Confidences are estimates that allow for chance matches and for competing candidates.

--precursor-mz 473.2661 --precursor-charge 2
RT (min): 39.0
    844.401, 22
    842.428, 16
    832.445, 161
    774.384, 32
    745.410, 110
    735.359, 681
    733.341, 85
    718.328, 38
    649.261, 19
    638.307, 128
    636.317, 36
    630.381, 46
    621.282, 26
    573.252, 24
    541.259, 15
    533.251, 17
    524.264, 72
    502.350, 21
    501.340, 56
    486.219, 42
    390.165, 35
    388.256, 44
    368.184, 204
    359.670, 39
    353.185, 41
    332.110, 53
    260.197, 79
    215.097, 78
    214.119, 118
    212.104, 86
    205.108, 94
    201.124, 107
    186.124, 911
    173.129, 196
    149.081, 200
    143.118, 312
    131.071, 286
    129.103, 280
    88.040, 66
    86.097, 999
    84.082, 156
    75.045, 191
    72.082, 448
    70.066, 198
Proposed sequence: LSDEIQIK
Est. probability: 99%
Alternatives: nothing close
Formula: C41H72N10O15
Calculated mass: 944.5179 Da
Precursor mass error: -0.2 ppm
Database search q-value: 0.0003
Species: Plasmodium falciparum
Measured neutral mass: 944.518 Da
Residues whose order the peaks leave open: I7-K8
Identified fragments:
    844.401, 22 (?)
    842.428, 16 (?)
    832.445, 161 (y7)
    774.384, 32 (?)
    745.410, 110 (y6)
    735.359, 681 (?)
    733.341, 85 (?)
    718.328, 38 (?)
    649.261, 19 (?)
    638.307, 128 (?)
    636.317, 36 (?)
    630.381, 46 (y5)
    621.282, 26 (?)
    573.252, 24 (?)
    541.259, 15 (?)
    533.251, 17 (?)
    524.264, 72 (?)
    502.350, 21 (?)
    501.340, 56 (y4)
    486.219, 42 (int(DEIQ))
    390.165, 35 (?)
    388.256, 44 (y3)
    368.184, 204 (?)
    359.670, 39 (?)
    353.185, 41 (?)
    332.110, 53 (int(SDE))
    260.197, 79 (y2)
    215.097, 78 (?)
    214.119, 118 (?)
    212.104, 86 (?)
    205.108, 94 (?)
    201.124, 107 (b2)
    186.124, 911 (?)
    173.129, 196 (a2)
    149.081, 200 (?)
    143.118, 312 (?)
    131.071, 286 (?)
    129.103, 280 (y1-H2O)
    88.040, 66 (imm D)
    86.097, 999 (imm L/I)
    84.082, 156 (imm K-NH3)
    75.045, 191 (?)
    72.082, 448 (?)
    70.066, 198 (?)

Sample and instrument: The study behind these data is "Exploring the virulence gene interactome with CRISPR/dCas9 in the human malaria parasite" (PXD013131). In terms of species, the sample is from Plasmodium falciparum 3D7. Sample details: strain: 3D7. The enzyme used for digestion was trypsin. Tandem mass spectra were obtained on Q Exactive HF-X by means of HCD fragmentation.